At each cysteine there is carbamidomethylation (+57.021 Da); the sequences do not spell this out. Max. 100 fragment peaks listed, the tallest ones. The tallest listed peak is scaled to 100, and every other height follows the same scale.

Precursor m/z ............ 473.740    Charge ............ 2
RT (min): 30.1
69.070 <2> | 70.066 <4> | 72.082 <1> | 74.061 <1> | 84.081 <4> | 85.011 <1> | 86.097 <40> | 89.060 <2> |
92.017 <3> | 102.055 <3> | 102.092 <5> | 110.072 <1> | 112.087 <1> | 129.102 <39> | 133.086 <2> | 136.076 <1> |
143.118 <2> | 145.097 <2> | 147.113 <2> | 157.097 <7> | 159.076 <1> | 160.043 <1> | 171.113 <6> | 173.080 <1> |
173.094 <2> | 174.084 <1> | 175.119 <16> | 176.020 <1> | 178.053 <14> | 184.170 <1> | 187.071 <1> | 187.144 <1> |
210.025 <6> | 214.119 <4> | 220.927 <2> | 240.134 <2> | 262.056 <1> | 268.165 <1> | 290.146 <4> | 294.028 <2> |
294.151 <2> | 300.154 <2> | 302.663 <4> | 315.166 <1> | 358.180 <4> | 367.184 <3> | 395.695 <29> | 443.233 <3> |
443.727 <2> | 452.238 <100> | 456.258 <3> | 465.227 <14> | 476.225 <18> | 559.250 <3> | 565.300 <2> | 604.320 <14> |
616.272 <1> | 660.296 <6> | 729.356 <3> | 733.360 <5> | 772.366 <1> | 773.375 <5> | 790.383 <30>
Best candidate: [Carbamyl]-IGEKWDR 85%
PTMs: carbamylation on the N-terminus; Elemental formula: C41H63N13O13; Residues the ladder does not order: none
Ion assignments:
mz,ion
175.12,y1
290.15,y2
476.23,y3
604.32,y4
302.66,y4++
733.36,y5
367.18,y5++
790.38,y6
395.70,y6++
157.10,b1
214.12,b2
772.37,b6
294.15,y4-NH3++
358.18,y5-H2O++
129.10,a1
315.17,a3
465.23,precursor-NH3++
159.08,internal GE-CO
187.07,internal GE
559.25,internal EKWD
84.08,imm. K-NH3
86.10,imm. L/I
102.06,imm. E
112.09,imm. R-NH3

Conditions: Organism(s): Homo sapiens. Digestion was done with trypsin. Peptide fragmentation: HCD.